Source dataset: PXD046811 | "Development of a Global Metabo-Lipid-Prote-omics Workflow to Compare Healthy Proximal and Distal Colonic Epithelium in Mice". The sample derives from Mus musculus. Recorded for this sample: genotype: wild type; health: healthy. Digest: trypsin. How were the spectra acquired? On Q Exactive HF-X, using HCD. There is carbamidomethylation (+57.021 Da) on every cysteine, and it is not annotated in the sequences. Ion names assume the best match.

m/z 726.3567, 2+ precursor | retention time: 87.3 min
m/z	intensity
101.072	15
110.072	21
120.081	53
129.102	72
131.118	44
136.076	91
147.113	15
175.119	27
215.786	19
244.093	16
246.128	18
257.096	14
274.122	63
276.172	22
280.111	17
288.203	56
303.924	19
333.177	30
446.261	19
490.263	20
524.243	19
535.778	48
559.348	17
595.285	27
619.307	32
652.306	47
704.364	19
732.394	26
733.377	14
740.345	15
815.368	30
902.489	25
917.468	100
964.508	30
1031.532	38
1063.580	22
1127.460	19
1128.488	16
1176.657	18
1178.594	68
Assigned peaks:
147.113: y1
333.177: y3
446.261: y4
559.348: y5
902.489: y8
1031.532: y9
1178.594: y10
274.122: b2
129.102: y1-H2O
246.128: a2
120.081: immonium F
Sequence: ICFEDEVLIGEK
Conf.: 99%
Calculated monoisotopic mass: 1450.7014 Da
Precursor mass error: -1.7 ppm
Share of listed intensity explained: 33%
Cleavages seen: 7 of 11
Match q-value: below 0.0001
Order not shown by the fragments: I1-C2, D5-V7, G10-E11